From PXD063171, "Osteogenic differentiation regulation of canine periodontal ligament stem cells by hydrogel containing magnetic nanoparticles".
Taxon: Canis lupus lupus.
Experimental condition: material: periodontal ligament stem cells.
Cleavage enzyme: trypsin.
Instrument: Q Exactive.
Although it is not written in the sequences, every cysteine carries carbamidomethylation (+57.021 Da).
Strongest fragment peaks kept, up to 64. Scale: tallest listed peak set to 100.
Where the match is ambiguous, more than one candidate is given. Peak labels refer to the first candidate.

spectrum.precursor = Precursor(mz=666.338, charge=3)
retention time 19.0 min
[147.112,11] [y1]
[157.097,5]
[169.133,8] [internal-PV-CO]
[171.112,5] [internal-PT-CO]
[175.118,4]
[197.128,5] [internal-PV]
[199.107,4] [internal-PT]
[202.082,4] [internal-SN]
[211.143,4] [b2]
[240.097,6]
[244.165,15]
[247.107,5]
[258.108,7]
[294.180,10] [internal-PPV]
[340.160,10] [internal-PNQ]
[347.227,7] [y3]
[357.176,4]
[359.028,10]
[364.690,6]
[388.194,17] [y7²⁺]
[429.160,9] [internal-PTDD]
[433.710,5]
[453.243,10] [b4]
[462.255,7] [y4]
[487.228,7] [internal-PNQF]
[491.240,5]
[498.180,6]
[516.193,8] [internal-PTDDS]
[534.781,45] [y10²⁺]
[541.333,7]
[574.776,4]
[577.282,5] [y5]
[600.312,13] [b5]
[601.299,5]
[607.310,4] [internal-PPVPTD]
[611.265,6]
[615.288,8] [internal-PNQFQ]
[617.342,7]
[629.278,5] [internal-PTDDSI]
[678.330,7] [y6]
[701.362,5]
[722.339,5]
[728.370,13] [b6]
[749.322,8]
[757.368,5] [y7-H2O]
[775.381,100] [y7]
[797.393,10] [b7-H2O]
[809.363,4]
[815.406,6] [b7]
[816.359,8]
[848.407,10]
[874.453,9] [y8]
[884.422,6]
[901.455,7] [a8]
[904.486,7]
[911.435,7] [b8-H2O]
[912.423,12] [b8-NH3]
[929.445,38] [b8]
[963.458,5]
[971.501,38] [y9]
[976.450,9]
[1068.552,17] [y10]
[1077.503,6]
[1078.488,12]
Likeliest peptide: IPNQFQSNPPVPTDDSIK
Chance of being right: 99%
Modifications: none
Molecular formula: C88H137N23O30
Bonds covered: 14 of 17
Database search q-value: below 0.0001
Precursor neutral mass: 1995.992 Da
Apparently also in the isolation window: VGVNDFCPTVPK, 2+, precursor 666.84. Ions: 157.097 b2; 244.165 y2; 541.333 y5; 701.362 y6; 963.458 y8; 1077.503 y9